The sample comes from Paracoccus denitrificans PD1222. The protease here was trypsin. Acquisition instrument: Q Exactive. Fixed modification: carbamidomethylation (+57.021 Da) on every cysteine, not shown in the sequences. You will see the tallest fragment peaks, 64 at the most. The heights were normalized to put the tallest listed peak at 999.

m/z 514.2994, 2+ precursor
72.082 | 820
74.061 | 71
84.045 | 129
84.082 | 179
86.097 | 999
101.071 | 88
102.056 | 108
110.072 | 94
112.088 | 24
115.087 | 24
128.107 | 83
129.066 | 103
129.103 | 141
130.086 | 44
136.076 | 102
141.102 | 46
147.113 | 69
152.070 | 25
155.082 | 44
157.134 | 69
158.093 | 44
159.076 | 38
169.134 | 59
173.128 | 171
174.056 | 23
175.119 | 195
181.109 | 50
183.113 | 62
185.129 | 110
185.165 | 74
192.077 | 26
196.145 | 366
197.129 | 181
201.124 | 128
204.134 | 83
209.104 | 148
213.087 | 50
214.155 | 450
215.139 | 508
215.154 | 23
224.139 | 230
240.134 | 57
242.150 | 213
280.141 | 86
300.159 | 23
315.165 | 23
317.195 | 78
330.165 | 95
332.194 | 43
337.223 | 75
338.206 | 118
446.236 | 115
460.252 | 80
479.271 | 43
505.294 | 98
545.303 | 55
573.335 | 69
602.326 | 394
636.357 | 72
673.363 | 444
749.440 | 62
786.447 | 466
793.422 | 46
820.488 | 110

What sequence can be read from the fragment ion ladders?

The precursor sits at m/z 514.2994 with charge 2+, so the neutral mass is 1026.584 Da.

Beginning at water plus a proton (19.018), read the y ions from the C-terminus:
y1 175.119: +156.101 = R
y3 317.195: +142.076 = tentatively A + A
y4 446.236: +129.041 = E
y5 545.303: +99.067 = V
y6 602.326: +57.023 = G
y7 673.363: +71.037 = A
y8 786.447: +113.084 = L/I
Taking the last y ion from MH+ leaves 241.14 = perhaps L/I + Q (order unknown)

Result: [241.14 Da]LAGVE[142.076 Da]R, incomplete where a mass is shown. I and L are not distinguished.

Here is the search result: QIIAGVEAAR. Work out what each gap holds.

QI accounts for the 241.14 gap (calc. 241.143).
AA accounts for the 142.076 gap (calc. 142.074).
Its calculated mass is 1026.582 Da, and the precursor gives 1026.584.

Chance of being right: 0.99
Peak identities:
immonium V	72.08
immonium E-H2O	84.05
immonium L/I	86.10
a1	101.07
immonium E	102.06
immonium R-NH3	112.09
internal-AG	129.07
internal-IA-CO	157.13
y1-NH3	158.09
y1	175.12
internal-IA	185.13
a2	214.16
b2-H2O	224.14
b2	242.15
y3	317.20
b3-H2O	337.22
b3-NH3	338.21
y4	446.24
precursor-H2O 2+	505.29
y5	545.30
y6	602.33
y7	673.36
y8	786.45